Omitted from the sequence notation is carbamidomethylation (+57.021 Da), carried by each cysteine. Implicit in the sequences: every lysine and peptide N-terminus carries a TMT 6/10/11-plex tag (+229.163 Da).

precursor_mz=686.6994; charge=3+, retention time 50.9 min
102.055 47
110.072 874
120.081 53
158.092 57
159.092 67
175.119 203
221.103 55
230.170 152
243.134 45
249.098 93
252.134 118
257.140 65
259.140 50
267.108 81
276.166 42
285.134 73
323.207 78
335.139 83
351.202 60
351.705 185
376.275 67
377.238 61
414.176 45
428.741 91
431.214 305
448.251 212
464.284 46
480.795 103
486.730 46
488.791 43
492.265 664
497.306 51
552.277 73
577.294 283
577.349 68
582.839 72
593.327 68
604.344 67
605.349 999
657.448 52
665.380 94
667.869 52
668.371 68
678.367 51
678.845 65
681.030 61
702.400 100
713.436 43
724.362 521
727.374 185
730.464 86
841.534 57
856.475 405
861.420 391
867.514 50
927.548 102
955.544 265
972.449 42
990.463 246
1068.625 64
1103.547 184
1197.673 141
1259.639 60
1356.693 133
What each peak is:
| m/z | ion |
|---|---|
| 175.119 | y1 |
| 276.166 | y2 |
| 448.251 | y4 |
| 577.294 | y5 |
| 724.362 | y6 |
| 861.420 | y7 |
| 431.214 | y7²⁺ |
| 990.463 | y8 |
| 1103.547 | y9 |
| 552.277 | y9²⁺ |
| 1259.639 | y11 |
| 1356.693 | y12 |
| 678.845 | y12²⁺ |
| 727.374 | y13²⁺ |
| 377.238 | b1 |
| 492.265 | b2 |
| 605.349 | b3 |
| 702.400 | b4 |
| 856.475 | b6 |
| 955.544 | b7 |
| 1068.625 | b8 |
| 1197.673 | b9 |
| 667.869 | b10²⁺ |
| 158.092 | y1-NH3 |
| 259.140 | y2-NH3 |
| 972.449 | y8-H2O |
| 486.730 | y8-H2O²⁺ |
| 577.349 | a3 |
| 927.548 | a7 |
| 681.030 | precursor-NH3³⁺ |
| 243.134 | internal-LE |
| 249.098 | internal-EH-H2O |
| 252.134 | internal-PPG |
| 257.140 | internal-HF-CO |
| 267.108 | internal-EH |
| 285.134 | internal-HF |
| 351.202 | internal-PPGV |
| 414.176 | internal-EHF |
| 464.284 | internal-PPGVL |
| 593.327 | internal-PPGVLE |
| 102.055 | Imm-E |
| 110.072 | Imm-H |
| 120.081 | Imm-F |
| 230.170 | intact tag |
| 668.371 | b10²⁺+i |
Possible peptides:
1. FDLPPGVLEHFETATR, probability 0.99
Chemical formula: C92[13C]4H145N22[15N]O27; Monoisotopic mass: 2057.0785 Da; Precursor error: -1.0 ppm; From protein: Hemocyanin subunit 6 (K4EJG5); Measured neutral mass: 2057.076 Da

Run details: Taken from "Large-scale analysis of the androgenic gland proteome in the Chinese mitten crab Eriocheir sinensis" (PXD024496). The sample was sourced from Eriocheir sinensis. Protease for the digest: trypsin. Fragmentation by HCD; spectra measured on Q Exactive HF.